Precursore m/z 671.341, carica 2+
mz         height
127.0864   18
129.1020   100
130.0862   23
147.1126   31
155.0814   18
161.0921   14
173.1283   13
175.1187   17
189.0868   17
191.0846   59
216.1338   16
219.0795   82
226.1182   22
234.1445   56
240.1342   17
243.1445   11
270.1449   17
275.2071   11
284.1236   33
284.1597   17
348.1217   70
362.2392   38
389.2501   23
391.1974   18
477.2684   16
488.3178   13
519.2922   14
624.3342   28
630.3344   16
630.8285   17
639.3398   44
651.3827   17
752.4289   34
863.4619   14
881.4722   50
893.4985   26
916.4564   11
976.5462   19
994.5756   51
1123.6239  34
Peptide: M(+15.99)AEIEKFDKSK (prob. 0.99)
Modified residues: oxidation on M1
Molecular formula: C58H96N14O20S
Share of listed intensity explained: 67%
Bonds covered: 9 of 10
Neutral mass: 1340.667 Da
Assigned peaks: y1-H2O (129.10), y1-NH3 (130.09), y1 (147.11), b2-CH4SO (155.08), a2 (191.08), y2-H2O (216.13), b2 (219.08), y2 (234.14), b3-CH4SO (284.12), b3 (348.12), y3 (362.24), internal KFD (391.20), y4 (477.27), internal KFDK (519.29), y5 (624.33), parent-CH4SO++ (639.34), y6 (752.43), y7-H2O (863.46), y7 (881.47), y8-H2O (976.55)

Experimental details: This sample is of Homo sapiens origin. Conditions of this sample: clinical group: histologically normal; time: fetal; material: gut; extract: basic reversed-phase peptide fractionation; method: basic reversed-phase fractionation, LTQ Orbitrap Elite; fraction: 19. Fragmentation mode: HCD.